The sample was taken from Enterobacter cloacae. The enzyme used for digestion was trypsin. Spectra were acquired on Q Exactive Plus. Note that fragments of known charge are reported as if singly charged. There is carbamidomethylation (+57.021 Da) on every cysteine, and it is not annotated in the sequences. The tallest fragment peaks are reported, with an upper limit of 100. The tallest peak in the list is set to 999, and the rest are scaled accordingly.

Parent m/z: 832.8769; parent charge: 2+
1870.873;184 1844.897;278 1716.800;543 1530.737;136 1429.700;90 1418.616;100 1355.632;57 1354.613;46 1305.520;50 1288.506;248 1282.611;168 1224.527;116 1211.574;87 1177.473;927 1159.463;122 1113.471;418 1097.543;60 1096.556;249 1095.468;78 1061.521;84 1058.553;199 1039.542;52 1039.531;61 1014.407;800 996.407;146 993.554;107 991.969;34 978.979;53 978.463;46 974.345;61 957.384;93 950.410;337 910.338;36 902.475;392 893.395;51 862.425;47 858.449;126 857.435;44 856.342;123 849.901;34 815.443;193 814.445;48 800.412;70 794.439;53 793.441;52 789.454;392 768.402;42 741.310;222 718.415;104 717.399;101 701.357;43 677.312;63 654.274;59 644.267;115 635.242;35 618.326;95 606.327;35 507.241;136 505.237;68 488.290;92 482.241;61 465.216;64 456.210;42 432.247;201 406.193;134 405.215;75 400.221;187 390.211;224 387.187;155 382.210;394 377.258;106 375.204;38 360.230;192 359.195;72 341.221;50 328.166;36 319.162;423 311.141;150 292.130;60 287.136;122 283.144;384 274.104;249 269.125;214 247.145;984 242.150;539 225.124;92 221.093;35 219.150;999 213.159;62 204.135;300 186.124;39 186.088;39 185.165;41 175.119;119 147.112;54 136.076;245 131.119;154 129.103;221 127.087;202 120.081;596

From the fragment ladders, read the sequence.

In neutral form, the 2+ precursor at m/z 832.8769 has a mass of 1663.739 Da.

The y-ion series, read from the C-terminus, with a start of 19.018 (water plus a proton):
y1 147.112: +128.094 = K
y2 204.135: +57.023 = G
y3 319.162: +115.027 = maybe D
y4 406.193: +87.031 = S
y5 507.241: +101.048 = T
y6 654.274: +147.033 = M(+15.99)
y7 741.310: +87.036 = S
y8 856.342: +115.032 = D
y9 957.384: +101.042 = T
y10 1014.407: +57.023 = G
y11 1177.473: +163.066 = Y
y12 1305.520: +128.047 = Q
y13 1418.616: +113.096 = L/I
Step from the final y ion to the whole peptide (MH+): 246.13 = a gap that may be F + V (this step gives no order)

Start at 1.007 (a proton) and follow the b series from the N-terminus:
b2 247.145: +246.138 = a gap that may be F + V (this step gives no order)
b3 360.230: +113.085 = L/I
b4 488.290: +128.060 = Q

Together the steps give <gap 246.138>LQYGTDSM[+15.9949]TS<gap 115.027>GK, with each open stretch written as its mass. Any L could be I.

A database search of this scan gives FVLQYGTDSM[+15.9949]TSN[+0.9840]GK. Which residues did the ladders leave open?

Gap 246.138 -> FV (246.137)
Gap 115.027 -> N[+0.9840] (115.027)
Peptide mass: 1663.740 Da (calculated).

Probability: 99%
Annotated peaks: [(120.081, "imm(F)"), (129.103, "y1-H2O"), (136.076, "imm(Y)"), (147.112, "y1"), (185.165, "int(VL-CO)"), (186.124, "y2-H2O"), (204.135, "y2"), (213.159, "int(VL)"), (219.150, "a2"), (221.093, "int(YG)"), (242.150, "int(LQ)"), (247.145, "b2"), (274.104, "int(GTD)"), (292.130, "int(QY)"), (319.162, "y3"), (341.221, "int(VLQ)"), (360.230, "b3"), (405.215, "int(LQY)"), (406.193, "y4"), (488.290, "b4"), (507.241, "y5"), (644.267, "y12-H2O++"), (654.274, "y6"), (677.312, "y7-CH4SO"), (741.310, "y7"), (856.342, "y8"), (950.410, "y10-CH4SO"), (957.384, "y9"), (996.407, "y10-H2O"), (1014.407, "y10"), (1113.471, "y11-CH4SO"), (1159.463, "y11-H2O"), (1177.473, "y11"), (1288.506, "y12-NH3"), (1305.520, "y12"), (1354.613, "y13-CH4SO"), (1418.616, "y13")]